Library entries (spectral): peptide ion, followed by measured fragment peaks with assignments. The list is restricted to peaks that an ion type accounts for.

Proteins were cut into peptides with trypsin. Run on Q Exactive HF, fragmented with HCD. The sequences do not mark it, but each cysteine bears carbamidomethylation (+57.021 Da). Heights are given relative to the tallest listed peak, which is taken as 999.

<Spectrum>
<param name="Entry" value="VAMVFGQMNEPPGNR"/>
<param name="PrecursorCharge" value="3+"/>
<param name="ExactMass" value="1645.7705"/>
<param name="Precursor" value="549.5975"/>
<peak_list>
  <peak mass="101.071" int="56" ion="immonium Q"/>
  <peak mass="102.055" int="141" ion="immonium E"/>
  <peak mass="104.053" int="262" ion="immonium M"/>
  <peak mass="120.081" int="228" ion="immonium F"/>
  <peak mass="143.118" int="196" ion="a2"/>
  <peak mass="171.113" int="187" ion="b2"/>
  <peak mass="175.089" int="32" ion="int AM-CO"/>
  <peak mass="175.119" int="170" ion="y1"/>
  <peak mass="186.087" int="129" ion="int GQ"/>
  <peak mass="203.084" int="37" ion="int AM"/>
  <peak mass="203.121" int="125" ion="int MV-CO"/>
  <peak mass="205.099" int="30" ion="int FG"/>
  <peak mass="216.098" int="38" ion="int NE-CO"/>
  <peak mass="222.122" int="97" ion="y4++"/>
  <peak mass="231.115" int="51" ion="int MV"/>
  <peak mass="244.092" int="32" ion="int NE"/>
  <peak mass="270.648" int="211" ion="y5++"/>
  <peak mass="302.154" int="185" ion="b3"/>
  <peak mass="333.155" int="99" ion="int FGQ"/>
  <peak mass="346.181" int="29" ion="y3"/>
  <peak mass="373.228" int="35" ion="a4"/>
  <peak mass="401.218" int="30" ion="b4"/>
  <peak mass="443.235" int="518" ion="y4"/>
  <peak mass="523.262" int="46" ion="y5-NH3"/>
  <peak mass="540.289" int="999" ion="y5"/>
  <peak mass="651.327" int="36" ion="y6-H2O"/>
  <peak mass="783.374" int="155" ion="y7"/>
  <peak mass="914.408" int="97" ion="y8"/>
</peak_list>
</Spectrum>
Estimated probability: 99%

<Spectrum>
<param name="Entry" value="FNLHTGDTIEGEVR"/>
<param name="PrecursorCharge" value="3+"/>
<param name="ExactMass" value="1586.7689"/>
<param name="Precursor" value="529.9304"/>
<peak_list>
  <peak mass="102.055" int="138" ion="immonium E"/>
  <peak mass="110.071" int="158" ion="immonium H"/>
  <peak mass="120.081" int="454" ion="immonium F"/>
  <peak mass="158.092" int="100" ion="y1-NH3"/>
  <peak mass="175.119" int="536" ion="y1"/>
  <peak mass="274.187" int="321" ion="y2"/>
  <peak mass="460.251" int="540" ion="y4"/>
  <peak mass="571.283" int="205" ion="y5-H2O"/>
  <peak mass="589.292" int="999" ion="y5"/>
  <peak mass="613.308" int="36" ion="b5"/>
  <peak mass="702.378" int="76" ion="y6"/>
  <peak mass="785.355" int="120" ion="b7"/>
  <peak mass="868.388" int="247" ion="b8-H2O"/>
  <peak mass="886.402" int="232" ion="b8"/>
  <peak mass="981.478" int="69" ion="b9-H2O"/>
</peak_list>
</Spectrum>
Estimated probability: 99%